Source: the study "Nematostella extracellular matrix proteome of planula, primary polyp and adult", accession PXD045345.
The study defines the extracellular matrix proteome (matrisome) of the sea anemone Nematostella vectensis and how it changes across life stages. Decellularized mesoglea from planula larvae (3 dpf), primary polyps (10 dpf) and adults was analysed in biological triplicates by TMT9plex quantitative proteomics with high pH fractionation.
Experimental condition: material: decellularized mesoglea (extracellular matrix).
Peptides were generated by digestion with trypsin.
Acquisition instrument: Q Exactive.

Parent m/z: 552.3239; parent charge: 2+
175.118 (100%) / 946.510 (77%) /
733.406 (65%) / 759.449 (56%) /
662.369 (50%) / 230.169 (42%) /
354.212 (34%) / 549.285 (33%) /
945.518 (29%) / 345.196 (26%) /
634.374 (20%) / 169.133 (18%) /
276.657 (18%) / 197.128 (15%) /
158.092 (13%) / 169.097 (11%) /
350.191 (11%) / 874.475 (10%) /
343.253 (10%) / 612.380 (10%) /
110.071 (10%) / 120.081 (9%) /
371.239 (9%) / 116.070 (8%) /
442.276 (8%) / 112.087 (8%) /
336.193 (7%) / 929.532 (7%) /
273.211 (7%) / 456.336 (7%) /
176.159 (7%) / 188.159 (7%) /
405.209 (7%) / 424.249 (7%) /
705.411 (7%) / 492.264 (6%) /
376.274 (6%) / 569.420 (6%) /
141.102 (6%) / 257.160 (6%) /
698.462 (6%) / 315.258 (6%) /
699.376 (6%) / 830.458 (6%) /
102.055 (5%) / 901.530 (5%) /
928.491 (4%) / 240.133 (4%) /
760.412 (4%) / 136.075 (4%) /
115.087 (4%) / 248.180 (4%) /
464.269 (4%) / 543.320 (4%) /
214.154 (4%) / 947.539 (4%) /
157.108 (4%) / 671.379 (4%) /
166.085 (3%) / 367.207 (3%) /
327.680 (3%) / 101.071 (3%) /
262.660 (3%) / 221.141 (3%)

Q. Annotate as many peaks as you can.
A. 175.118 (y1), 371.239 (y3), 442.276 (y4), 612.380 (y6), 759.449 (y7), 345.196 (b1), 492.264 (b2), 549.285 (b3), 662.369 (b4), 733.406 (b5), 830.458 (b6), 929.532 (b7), 157.108 (y1-H2O), 158.092 (y1-NH3), 257.160 (y2-NH3), 354.212 (y3-NH3), 464.269 (a2), 634.374 (a4), 705.411 (a5), 901.530 (a7), 543.320 (precursor-H2O++), 141.102 (AP-CO internal), 169.097 (AP internal), 169.133 (PV-CO internal), 197.128 (PV internal), 112.087 (imm(R-NH3)), 120.081 (imm(F)), 230.169 (tag ion)

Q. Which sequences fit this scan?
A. (tmt)-DFGIAPVR
Estimated confidence: secure, 99%